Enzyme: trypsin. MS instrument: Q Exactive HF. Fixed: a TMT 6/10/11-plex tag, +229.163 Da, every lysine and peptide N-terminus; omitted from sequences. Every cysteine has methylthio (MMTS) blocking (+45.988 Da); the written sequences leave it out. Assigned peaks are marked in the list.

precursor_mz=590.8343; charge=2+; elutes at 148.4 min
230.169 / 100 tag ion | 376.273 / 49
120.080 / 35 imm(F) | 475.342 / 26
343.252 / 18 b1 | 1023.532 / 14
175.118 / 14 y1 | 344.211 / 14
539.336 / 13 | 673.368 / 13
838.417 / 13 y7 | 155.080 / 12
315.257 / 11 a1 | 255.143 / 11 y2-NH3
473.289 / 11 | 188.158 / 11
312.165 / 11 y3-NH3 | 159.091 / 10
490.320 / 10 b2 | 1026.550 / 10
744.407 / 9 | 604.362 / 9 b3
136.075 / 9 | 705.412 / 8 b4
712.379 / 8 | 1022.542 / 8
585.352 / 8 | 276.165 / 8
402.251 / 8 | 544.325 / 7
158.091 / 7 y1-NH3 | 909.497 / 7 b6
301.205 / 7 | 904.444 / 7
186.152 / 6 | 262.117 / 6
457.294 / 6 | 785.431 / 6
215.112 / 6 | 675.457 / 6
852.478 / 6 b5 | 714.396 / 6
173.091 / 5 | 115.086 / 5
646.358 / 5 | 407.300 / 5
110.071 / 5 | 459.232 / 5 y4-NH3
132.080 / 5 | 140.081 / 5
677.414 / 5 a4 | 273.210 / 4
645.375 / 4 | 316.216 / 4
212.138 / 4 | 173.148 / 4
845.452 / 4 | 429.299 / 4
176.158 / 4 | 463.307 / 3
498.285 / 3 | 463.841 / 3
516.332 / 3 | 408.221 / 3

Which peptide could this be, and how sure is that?
IFNTFGPR [99%]

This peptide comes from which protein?
UDP-glucuronic acid decarboxylase 1 (Uxs1, Q91XL3, Mus musculus), residues 258 to 265 (shared; other genes: 1).

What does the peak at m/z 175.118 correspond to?
m/z 175.118 is assigned as y1, that is, the last residue (R), charge 1+.